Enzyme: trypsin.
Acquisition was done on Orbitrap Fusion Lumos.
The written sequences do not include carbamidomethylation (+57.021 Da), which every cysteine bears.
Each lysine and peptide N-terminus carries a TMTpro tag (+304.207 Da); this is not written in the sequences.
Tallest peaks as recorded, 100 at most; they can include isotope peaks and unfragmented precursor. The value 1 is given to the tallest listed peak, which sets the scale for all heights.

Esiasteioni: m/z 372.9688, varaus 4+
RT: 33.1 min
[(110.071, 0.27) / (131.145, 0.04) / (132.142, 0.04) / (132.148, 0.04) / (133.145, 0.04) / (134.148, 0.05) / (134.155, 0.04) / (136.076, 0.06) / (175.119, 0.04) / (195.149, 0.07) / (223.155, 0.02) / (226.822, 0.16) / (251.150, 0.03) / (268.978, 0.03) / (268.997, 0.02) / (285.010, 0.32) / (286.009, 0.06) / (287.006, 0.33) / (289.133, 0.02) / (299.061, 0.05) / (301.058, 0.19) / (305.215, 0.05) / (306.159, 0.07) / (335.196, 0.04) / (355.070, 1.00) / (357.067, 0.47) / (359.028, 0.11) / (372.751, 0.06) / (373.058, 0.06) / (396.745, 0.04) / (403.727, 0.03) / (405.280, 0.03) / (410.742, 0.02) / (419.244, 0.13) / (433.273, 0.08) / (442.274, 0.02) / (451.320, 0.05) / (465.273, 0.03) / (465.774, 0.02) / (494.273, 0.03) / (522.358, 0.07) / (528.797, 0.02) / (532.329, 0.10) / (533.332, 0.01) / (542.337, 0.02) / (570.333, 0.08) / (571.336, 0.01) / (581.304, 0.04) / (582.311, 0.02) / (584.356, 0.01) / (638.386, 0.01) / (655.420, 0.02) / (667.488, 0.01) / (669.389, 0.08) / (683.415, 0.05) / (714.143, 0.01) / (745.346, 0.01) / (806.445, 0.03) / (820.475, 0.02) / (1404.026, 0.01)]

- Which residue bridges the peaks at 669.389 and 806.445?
  A gap of 137.056 fits histidine (H), residue mass 137.059.

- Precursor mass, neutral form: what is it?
  Mass (neutral) 1487.846 Da, computed as (m/z − 1.00728) × 4.

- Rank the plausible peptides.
  QHIHHLIMR [99%]

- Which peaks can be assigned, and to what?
  175.12 → y1
306.16 → y2
419.24 → y3
532.33 → y4
669.39 → y5
335.20 → y5^2
806.45 → y6
403.73 → y6^2
528.80 → y8^2
433.27 → b1
570.33 → b2
683.42 → b3
820.48 → b4
410.74 → b4^2
289.13 → y2-NH3
405.28 → a1
542.34 → a2
655.42 → a3
110.07 → immonium H
305.22 → tag ion
131.15 → reporter
132.14 → reporter
132.15 → reporter
133.15 → reporter
134.15 → reporter
134.16 → reporter
533.33 → y4 iso1
571.34 → b2 iso1